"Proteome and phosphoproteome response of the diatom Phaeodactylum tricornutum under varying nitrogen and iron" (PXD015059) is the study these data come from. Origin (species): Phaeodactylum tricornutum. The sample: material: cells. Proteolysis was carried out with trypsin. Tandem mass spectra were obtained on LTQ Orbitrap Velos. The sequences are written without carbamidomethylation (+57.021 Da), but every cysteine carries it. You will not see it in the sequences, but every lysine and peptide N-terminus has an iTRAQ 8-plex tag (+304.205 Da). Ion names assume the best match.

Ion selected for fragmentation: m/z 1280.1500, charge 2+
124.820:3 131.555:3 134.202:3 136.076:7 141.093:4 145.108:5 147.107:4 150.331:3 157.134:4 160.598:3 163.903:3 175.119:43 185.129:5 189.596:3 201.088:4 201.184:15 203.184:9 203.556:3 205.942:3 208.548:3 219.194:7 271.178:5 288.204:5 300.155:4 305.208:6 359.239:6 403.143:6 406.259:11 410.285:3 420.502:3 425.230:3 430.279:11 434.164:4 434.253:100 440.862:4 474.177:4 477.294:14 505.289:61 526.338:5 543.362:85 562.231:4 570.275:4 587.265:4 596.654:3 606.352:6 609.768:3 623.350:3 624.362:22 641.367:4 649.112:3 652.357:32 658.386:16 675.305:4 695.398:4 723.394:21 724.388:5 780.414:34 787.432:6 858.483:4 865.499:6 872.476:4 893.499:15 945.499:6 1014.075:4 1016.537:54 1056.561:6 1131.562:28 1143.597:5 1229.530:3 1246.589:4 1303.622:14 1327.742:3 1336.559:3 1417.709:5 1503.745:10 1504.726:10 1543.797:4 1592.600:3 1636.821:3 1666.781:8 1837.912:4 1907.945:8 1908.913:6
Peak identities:
136.076 imm. Y
157.134 internal LA-CO
175.119 y1
185.129 internal LA
201.088 internal AE
271.178 y2-NH3
288.204 y2
300.155 internal DLA
359.239 y3
403.143 internal SAED
406.259 a1
430.279 y4
434.253 b1
477.294 a2
505.289 b2
526.338 y5-NH3
543.362 y5
624.362 a3
641.367 y6-NH3
652.357 b3
658.386 y6
695.398 a4
723.394 b4
780.414 b5
787.432 y7
858.483 y8
893.499 b6
945.499 y9
1016.537 y10
1056.561 b7
1131.562 y11
1143.597 b8
1246.589 y12
1303.622 y13
1503.745 y15
1666.781 y16
1907.945 y19
Possible identities:
1. EAFAGLYSLGDDASAEDLAAIR: 99%
Elemental formula: C105[13C]7H175N28[15N]O39 | Calculated mass: 2558.2807 Da | Error: +1.8 ppm | Cleavages seen: 21 of 21 | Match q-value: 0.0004 | Protein's organism: Phaeodactylum tricornutum | Residues whose order the peaks leave open: none